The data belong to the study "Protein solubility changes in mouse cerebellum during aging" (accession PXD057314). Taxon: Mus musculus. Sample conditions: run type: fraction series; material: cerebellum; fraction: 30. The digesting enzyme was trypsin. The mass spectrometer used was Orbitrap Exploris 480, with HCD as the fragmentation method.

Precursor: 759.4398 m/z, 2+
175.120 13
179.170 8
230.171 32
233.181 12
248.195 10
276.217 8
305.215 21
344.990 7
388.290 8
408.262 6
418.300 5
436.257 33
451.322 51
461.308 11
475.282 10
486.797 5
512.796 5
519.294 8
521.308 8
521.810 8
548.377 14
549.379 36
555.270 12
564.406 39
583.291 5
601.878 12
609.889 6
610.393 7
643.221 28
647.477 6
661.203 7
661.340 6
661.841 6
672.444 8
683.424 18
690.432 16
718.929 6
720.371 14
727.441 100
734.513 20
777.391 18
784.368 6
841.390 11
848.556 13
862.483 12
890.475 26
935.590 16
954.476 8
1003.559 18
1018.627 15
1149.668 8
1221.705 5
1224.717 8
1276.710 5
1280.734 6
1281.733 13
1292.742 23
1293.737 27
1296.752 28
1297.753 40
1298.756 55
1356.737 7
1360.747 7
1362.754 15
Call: (+304.21)-MM(+15.99)SNGILK(+304.21) (confidence 98%)
Mods: a TMTpro tag on the N-terminus, oxidation on M2 and a TMTpro tag on K8
Intensity explained: 42%
Bond coverage: 7 of 7
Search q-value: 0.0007
Neutral mass: 1516.865 Da
Order not shown by the fragments: none
Annotated peaks: 305.215 is cleaved tag, 408.262 is a(1), 436.257 is b(1), 451.322 is y(1), 519.294 is b(2)-64, 564.406 is y(2), 583.291 is b(2), 720.371 is b(4)-64, 727.441 is parent-64^2, 734.513 is y(4), 777.391 is b(5)-64, 784.368 is b(4), 841.390 is b(5), 848.556 is y(5), 890.475 is b(6)-64, 935.590 is y(6), 954.476 is b(6), 1003.559 is b(7)-64, 1018.627 is y(7)-64